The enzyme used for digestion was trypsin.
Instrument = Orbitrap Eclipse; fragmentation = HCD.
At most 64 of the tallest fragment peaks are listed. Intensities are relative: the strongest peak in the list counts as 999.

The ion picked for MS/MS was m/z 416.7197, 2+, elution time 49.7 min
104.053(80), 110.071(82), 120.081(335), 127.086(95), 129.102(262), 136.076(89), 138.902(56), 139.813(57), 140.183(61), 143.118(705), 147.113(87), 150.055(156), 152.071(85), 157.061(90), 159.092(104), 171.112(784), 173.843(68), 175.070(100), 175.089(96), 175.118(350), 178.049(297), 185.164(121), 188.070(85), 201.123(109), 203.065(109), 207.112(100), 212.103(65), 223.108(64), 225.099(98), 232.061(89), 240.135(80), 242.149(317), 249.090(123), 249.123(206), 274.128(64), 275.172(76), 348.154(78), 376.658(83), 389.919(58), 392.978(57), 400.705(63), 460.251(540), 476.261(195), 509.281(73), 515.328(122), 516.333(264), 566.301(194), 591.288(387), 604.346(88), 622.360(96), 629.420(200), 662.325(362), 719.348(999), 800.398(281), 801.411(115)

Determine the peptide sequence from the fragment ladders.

Charge 2+ and m/z 416.7197 put the neutral mass of the precursor at 831.425 Da.

Reading from the C-terminal end, the y series starts at water plus a proton (19.018):
y1 175.118: +156.100 = R
y(n) 460.251: +285.133 = possibly E + R, or V + W
y(n) 591.288: +131.037 = M
y(n) 662.325: +71.037 = A
y(n) 719.348: +57.023 = G
What remains between the final y ion and the whole peptide (MH+)? 113.08 = L/I

The b ladder begins at 1.007 (a proton) and is read from the N-terminus:
b2 171.112: +170.105 = possibly A + V, or G + L/I
b3 242.149: +71.037 = A

From these steps alone: LGAM[285.133 Da]R. Read L as L or I.

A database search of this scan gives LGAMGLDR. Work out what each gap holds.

GLD accounts for the 285.133 gap (calc. 285.132).
Peptide mass: 831.427 Da (calculated).

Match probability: 0.98
Annotation: 175.118 y1+, 460.251 y4+, 591.288 y5+, 662.325 y6+, 719.348 y7+, 171.112 b2+, 242.149 b3+, 143.118 a2+, 104.053 imm M